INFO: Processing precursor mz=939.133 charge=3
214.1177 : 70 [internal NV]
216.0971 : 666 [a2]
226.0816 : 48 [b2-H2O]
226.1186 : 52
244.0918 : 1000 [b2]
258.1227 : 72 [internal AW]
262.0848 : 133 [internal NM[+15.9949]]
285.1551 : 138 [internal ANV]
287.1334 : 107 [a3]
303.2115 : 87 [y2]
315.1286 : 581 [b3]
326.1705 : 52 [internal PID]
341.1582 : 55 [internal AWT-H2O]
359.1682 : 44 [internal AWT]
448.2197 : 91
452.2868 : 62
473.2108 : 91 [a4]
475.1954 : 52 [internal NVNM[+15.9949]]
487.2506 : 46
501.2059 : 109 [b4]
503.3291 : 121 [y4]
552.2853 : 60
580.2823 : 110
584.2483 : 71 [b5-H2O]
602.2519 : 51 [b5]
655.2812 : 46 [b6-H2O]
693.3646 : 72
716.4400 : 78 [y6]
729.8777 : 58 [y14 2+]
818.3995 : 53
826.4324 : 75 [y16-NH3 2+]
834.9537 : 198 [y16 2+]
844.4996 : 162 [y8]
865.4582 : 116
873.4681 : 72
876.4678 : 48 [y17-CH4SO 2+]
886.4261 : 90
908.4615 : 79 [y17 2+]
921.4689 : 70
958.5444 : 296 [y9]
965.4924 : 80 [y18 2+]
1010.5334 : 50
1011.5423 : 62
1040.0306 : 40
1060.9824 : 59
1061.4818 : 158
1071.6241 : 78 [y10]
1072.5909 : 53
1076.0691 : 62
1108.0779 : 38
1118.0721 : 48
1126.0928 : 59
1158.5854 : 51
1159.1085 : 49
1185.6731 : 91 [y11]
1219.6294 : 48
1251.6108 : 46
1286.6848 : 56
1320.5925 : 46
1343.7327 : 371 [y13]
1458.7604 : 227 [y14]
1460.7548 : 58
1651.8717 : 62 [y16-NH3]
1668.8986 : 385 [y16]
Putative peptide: [+57.0215]-DAAWTANVNM[+15.9949]PIDGTNINGANVSIKR - medium, 65% / D[+57.0215]AAWTANVNM[+15.9949]PIDGTNINGANVSIKR - very low, 10%
The site of the modification is ambiguous.

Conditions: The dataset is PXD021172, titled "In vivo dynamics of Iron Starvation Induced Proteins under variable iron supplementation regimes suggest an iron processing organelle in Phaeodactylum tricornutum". Sampled organism(s): Phaeodactylum tricornutum. Conditions of this sample: material: cells. Proteolytic enzyme: trypsin. What were the spectra measured on? Q Exactive Plus.